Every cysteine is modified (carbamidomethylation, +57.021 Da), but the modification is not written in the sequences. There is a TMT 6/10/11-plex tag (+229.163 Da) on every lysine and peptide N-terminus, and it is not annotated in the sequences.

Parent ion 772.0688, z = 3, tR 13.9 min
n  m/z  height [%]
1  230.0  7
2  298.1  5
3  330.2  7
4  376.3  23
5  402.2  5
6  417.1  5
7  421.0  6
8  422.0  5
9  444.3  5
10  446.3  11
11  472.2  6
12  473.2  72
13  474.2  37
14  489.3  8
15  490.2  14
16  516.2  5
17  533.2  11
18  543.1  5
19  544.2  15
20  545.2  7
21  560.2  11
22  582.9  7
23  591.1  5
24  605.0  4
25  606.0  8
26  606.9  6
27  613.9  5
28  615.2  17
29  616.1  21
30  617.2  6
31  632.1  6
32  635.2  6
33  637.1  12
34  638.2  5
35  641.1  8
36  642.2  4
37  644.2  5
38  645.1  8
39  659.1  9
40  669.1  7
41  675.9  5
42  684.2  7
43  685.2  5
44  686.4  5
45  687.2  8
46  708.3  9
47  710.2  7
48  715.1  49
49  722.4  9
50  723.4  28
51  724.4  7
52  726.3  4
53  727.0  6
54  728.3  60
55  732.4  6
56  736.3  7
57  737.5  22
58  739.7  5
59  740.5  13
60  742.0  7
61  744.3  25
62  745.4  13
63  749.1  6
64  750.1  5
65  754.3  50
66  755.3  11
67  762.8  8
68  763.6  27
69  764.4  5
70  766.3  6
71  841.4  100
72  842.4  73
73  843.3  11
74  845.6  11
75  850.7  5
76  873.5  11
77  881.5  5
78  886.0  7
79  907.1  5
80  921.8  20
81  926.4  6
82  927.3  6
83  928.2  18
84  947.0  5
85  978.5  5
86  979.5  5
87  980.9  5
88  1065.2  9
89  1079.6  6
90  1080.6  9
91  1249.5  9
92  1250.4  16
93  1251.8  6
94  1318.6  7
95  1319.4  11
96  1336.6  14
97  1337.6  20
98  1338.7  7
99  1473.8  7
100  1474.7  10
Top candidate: SEQGTLTSSESHPEAAPK
Confidence in the match: confident
Formula: C92[13C]8H162N24[15N]2O36 | Calculated monoisotopic mass: 2313.1854 Da | Precursor neutral mass: 2313.185 Da
Fragment assignments: 376.3 y1; 446.3 b2; 473.2 y2; 533.2 y8²⁺; 544.2 y3; 545.2 y3 13C; 615.2 y4; 616.1 b10-H2O²⁺; 641.1 y10²⁺; 715.1 b5-NH3; 728.3 b12-H2O²⁺; 732.4 b5; 737.5 b12²⁺; 744.3 y5; 745.4 y5 13C; 841.4 y6; 886.0 b15²⁺; 921.8 b16²⁺; 978.5 y7; 1249.5 b10; 1336.6 b11

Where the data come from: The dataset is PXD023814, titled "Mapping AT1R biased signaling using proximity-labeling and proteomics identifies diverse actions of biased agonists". The sample material stems from Homo sapiens. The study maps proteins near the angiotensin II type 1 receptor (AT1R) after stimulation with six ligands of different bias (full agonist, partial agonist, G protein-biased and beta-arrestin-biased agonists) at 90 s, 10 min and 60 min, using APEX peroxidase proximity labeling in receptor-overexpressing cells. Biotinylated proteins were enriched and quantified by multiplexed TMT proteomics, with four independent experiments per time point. Experimental condition: material: cells (streptavidin-enriched proximity-labeled proteins); genotype: doxycycline-inducible AT1R-APEX overexpression; extract: biotin-streptavidin enrichment; method: TMT multiplexed labeling, Orbitrap. The proteins were cleaved with trypsin. Spectra were acquired by CID fragmentation. Expect fragment mass errors of up to 0.5 m/z.